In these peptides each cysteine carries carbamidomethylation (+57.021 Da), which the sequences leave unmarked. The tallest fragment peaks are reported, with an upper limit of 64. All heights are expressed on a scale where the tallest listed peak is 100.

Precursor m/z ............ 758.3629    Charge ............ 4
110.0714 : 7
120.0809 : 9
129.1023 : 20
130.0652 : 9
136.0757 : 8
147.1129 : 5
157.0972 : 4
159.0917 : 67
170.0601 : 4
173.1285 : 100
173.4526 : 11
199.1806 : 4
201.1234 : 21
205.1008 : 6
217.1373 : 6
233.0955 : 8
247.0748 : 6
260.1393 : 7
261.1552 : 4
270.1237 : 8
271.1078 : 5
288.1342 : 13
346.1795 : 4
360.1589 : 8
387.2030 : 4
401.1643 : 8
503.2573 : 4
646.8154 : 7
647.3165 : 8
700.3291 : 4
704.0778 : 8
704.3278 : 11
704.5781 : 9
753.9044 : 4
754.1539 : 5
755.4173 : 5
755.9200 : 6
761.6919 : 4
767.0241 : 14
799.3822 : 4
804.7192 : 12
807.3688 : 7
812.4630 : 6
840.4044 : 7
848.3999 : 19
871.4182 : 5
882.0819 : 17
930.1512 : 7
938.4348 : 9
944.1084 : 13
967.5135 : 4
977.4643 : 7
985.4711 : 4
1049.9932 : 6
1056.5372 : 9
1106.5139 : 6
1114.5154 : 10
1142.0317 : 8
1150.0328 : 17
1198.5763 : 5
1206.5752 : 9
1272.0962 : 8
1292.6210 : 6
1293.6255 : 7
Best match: SIWTMLAEEEVKHYHIFEHM[Oxidation]NQNK
ID confidence: firm
Molecular formula: C135H200N36O40S2
Mass error: +2.0 ppm
Explained intensity: 67%
Bond coverage: 13 of 23
Protein: Ferritin-like protein (SMUL_1029, A0AA86DZ25)
Location: 32-55
Fragment ions: 110.0714: imm. H, 120.0809: imm. F, 129.1023: y1-H2O+, 136.0757: imm. Y, 147.1129: y1+, 159.0917: imm. W, 173.1285: a2+, 201.1234: b2+, 205.1008: int(TM-CO), 233.0955: int(TM), 260.1393: int(WT-CO), 261.1552: y2+, 270.1237: int(WT-H2O), 288.1342: int(WT), 346.1795: int(TML), 387.2030: b3+, 503.2573: y4+, 700.3291: y16+++, 767.0241: y18+++, 804.7192: y19+++, 807.3688: y12++, 848.3999: y20+++, 871.4182: y13++, 882.0819: y21+++, 944.1084: y22+++, 985.4711: y15++, 1049.9932: y16++, 1114.5154: y17++, 1150.0328: y18++, 1206.5752: y19++, 1272.0962: y20++

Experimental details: Species in the dataset: Sulfurospirillum multivorans and Sulfurospirillum cavolei NBRC 109482. Sample conditions: material: cells; extract: crude extract, short SDS gel cleanup. The proteins were cleaved with trypsin. MS2 spectra: HCD, acquired on Orbitrap Fusion.